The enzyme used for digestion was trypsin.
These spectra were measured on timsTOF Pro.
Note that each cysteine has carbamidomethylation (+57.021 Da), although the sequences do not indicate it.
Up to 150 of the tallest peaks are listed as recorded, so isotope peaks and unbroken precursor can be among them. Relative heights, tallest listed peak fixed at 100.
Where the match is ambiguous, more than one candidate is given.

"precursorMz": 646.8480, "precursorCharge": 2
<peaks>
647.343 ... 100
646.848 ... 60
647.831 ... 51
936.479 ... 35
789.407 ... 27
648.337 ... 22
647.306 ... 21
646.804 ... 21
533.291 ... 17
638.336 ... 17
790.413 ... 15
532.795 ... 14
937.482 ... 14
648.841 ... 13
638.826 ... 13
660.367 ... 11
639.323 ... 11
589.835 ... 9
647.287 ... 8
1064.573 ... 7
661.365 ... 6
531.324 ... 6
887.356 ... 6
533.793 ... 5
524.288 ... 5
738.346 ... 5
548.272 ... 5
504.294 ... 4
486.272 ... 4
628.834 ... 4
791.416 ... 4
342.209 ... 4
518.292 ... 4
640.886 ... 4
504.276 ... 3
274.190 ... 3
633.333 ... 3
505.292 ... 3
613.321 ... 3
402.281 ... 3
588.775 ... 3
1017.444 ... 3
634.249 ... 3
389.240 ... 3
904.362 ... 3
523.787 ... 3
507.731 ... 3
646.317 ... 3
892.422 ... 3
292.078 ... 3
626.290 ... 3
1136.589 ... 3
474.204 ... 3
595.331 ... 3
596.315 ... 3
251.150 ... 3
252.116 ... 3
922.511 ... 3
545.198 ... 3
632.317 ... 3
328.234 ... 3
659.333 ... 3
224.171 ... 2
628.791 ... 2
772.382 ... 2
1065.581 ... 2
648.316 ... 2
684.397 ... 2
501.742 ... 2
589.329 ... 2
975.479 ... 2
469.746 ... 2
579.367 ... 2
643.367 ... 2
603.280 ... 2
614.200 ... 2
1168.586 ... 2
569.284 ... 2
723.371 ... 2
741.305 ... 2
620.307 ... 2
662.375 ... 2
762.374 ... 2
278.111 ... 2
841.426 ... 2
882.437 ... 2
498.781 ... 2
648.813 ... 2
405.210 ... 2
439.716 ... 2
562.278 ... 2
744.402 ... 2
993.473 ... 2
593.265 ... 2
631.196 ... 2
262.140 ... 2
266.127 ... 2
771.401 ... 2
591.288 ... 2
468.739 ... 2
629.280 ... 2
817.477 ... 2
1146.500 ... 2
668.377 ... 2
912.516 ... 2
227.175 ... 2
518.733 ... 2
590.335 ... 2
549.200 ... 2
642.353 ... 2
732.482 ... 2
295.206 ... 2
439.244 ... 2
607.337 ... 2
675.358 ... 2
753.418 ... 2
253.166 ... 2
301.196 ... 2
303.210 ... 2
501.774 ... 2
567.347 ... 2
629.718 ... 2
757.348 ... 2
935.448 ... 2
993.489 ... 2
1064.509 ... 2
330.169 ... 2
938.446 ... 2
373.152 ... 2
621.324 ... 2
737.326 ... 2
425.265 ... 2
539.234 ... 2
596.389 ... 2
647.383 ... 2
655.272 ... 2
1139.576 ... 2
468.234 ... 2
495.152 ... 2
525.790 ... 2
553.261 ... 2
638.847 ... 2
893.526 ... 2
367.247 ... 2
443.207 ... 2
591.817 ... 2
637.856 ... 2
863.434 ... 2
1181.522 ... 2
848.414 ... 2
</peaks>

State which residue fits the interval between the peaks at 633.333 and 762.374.
The gap equals 129.041 and corresponds to glutamate (E), which has a residue mass of 129.043.

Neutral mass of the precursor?
It comes to 1291.681 Da, via (m/z − 1.00728) × 2.

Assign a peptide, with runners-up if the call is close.
DLKFEEEVKR, probability 99%

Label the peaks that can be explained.
303.210: y_2, 402.281: y_3, 531.324: y_4, 660.367: y_5, 789.407: y_6, 936.479: y_7, 468.739: y_7^2, 1064.573: y_8, 532.795: y_8^2, 589.329: y_9^2, 504.276: b_4, 633.333: b_5, 762.374: b_6, 642.353: y_5-H2O, 771.401: y_6-H2O, 772.382: y_6-NH3, 523.787: y_8-H2O^2, 486.272: b_4-H2O, 638.336: precursor-NH3^2, 646.848: precursor^2, 405.210: internal KFE, 661.365: y_5 isotope, 790.413: y_6 isotope, 791.416: y_6 2nd isotope, 937.482: y_7 isotope, 1065.581: y_8 isotope

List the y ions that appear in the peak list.
y2, y3, y4, y5, y6, y7, y8 and y9.

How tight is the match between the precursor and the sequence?
The calculated m/z is 646.8459, so the error is +3.3 ppm.